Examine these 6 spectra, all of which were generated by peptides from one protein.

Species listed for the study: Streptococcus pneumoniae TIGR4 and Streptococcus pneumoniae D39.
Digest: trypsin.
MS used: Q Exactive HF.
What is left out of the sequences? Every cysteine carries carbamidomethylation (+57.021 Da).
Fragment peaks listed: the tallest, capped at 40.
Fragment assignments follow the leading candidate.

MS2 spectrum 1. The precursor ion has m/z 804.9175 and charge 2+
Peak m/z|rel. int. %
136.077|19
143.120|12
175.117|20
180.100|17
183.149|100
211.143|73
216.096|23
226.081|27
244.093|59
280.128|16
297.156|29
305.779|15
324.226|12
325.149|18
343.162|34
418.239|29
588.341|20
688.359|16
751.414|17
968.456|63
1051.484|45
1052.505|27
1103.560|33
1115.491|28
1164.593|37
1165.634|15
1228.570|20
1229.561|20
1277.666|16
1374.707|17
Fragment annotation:
175.12 y1
418.24 y4
588.34 y6
751.41 y7
968.46 y9
1115.49 y10
1228.57 y11
1277.67 y12-CH4SO
1374.71 y13-CH4SO
143.12 a2
324.23 internal-PII
136.08 imm Y
Plausible peptides:
1. AVPIIM[Oxidation]GCYGIGVSR (high)

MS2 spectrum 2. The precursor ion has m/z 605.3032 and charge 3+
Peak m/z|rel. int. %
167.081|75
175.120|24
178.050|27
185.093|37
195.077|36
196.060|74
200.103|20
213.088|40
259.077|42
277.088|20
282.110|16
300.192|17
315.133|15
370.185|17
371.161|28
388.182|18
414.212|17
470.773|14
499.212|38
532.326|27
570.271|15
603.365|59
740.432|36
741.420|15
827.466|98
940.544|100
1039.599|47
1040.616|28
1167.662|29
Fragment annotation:
175.12 y1
532.33 y4
603.37 y5
740.43 y6
827.47 y7
940.54 y8
470.77 y8^2
1039.60 y9
1167.66 y10
277.09 b2
213.09 b2-CH4SO
259.08 b2-H2O
167.08 internal-PS-H2O
185.09 internal-PS
200.10 internal-AQ
300.19 internal-VIS
315.13 internal-DAQ
499.21 internal-PSDAQ
Plausible peptides:
1. EM[Oxidation]PSDAQVISHALMLR (high)

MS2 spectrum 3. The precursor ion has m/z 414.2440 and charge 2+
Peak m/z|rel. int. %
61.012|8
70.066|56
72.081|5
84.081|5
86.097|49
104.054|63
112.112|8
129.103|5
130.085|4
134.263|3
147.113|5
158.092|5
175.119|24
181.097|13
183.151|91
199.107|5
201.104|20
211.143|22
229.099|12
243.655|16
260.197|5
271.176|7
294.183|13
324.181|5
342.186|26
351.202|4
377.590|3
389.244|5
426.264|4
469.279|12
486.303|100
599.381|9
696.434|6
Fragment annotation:
175.12 y1
389.24 y3
486.30 y4
243.66 y4^2
599.38 y5
696.43 y6
229.10 b2
342.19 b3
158.09 y1-NH3
271.18 y2-NH3
469.28 y4-NH3
201.10 a2
181.10 internal-PT-H2O
199.11 internal-PT
211.14 internal-PI
70.07 imm P
86.10 imm L/I
104.05 imm M
Plausible peptides:
1. MPIPTLR (high)

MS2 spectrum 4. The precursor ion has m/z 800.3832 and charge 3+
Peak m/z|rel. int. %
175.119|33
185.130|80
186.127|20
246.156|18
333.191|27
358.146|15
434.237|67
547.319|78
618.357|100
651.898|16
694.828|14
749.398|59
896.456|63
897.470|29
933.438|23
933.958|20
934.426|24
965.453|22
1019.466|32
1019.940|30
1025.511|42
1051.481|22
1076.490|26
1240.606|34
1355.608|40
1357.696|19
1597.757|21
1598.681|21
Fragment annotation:
175.12 y1
246.16 y2
333.19 y3
434.24 y4
547.32 y5
618.36 y6
749.40 y7
896.46 y8
1025.51 y9
1240.61 y11
1355.61 y12
1597.76 y15
965.45 y19^2
1051.48 y21^2
185.13 b2
1019.47 y21-CH4SO^2
Plausible peptides:
1. AIIGDGGAM[Oxidation]GGKDSQEFMAITSAR (high)

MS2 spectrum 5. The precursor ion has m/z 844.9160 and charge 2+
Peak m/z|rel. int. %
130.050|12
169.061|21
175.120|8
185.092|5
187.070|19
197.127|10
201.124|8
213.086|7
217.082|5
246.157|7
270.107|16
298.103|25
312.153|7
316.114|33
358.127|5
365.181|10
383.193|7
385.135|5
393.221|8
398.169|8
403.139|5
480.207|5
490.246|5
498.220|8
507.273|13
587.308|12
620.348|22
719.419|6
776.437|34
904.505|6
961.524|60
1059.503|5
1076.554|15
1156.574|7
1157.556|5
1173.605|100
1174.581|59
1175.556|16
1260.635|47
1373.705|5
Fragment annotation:
175.12 y1
246.16 y2
393.22 y3
507.27 y4
620.35 y5
719.42 y6
776.44 y7
904.51 y8
961.52 y9
1076.55 y10
1173.61 y11
587.31 y11^2
1260.64 y12
1373.71 y13
187.07 b2
316.11 b3
490.25 y4-NH3
1059.50 y10-NH3
1156.57 y11-NH3
169.06 b2-H2O
298.10 b3-H2O
498.22 b5-H2O
185.09 internal-SP
201.12 internal-IS
213.09 internal-PD
270.11 internal-PDG
398.17 internal-PDGQ
Plausible peptides:
1. EGEISPDGQGVLNFAR (high)

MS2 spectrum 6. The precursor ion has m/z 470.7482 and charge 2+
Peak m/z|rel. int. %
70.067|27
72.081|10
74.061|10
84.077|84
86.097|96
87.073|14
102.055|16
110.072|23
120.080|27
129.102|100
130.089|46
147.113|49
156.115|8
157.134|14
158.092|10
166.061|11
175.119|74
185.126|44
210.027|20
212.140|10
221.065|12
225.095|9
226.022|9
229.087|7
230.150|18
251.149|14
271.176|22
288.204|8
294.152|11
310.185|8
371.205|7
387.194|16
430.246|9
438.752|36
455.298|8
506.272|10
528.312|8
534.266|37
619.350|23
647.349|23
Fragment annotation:
147.11 y1
294.15 y2
387.19 b3
534.27 b4
647.35 b5
129.10 y1-H2O
230.15 y2-CH4SO
74.06 a1
506.27 a4
438.75 precursor-CH4SO^2
86.10 imm L/I
102.06 imm E
120.08 imm F
Plausible peptides:
1. TREFIM[Oxidation]K (high)

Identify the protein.
Proline--tRNA ligase (proS, Q04MI4, Streptococcus pneumoniae).

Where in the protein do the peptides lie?
MPIPTLR (6-12), EMPSDAQVISHALMLR (13-28), TREFIMK (152-158), AIIGDGGAMGGKDSQEFMAITSAR (194-217), EGEISPDGQGVLNFAR (426-441), AVPIIMGCYGIGVSR (470-484).

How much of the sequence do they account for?
They cover 14% of the protein, 85 of its 617 residues.